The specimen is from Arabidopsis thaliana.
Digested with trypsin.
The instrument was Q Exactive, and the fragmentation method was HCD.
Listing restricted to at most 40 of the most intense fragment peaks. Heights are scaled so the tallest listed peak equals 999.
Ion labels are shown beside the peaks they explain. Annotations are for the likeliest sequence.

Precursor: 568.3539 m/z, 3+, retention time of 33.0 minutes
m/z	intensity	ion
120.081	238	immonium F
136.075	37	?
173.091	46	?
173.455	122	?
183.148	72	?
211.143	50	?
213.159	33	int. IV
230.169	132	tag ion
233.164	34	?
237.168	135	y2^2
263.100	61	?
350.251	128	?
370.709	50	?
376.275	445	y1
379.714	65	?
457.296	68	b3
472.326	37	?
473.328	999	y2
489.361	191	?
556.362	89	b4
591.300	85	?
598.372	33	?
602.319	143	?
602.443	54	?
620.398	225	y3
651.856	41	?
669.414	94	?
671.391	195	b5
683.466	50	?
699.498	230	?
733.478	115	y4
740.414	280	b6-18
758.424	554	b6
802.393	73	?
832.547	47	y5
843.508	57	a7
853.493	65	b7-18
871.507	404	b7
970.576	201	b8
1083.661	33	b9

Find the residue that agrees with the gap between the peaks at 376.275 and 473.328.
It works out to 97.053, which fits proline (P) (residue mass 97.053).

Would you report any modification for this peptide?
Yes. What should be reported: a TMT 6/10/11-plex tag on the N-terminus, deamidation on N5 and a TMT 6/10/11-plex tag on K12.

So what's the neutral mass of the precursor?
1702.040 Da = 3 × (m/z − 1.00728).

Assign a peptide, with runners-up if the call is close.
* [TMT6plex]-AVGVN[Deamidated]SIVLFPK[TMT6plex] | very strong, 99%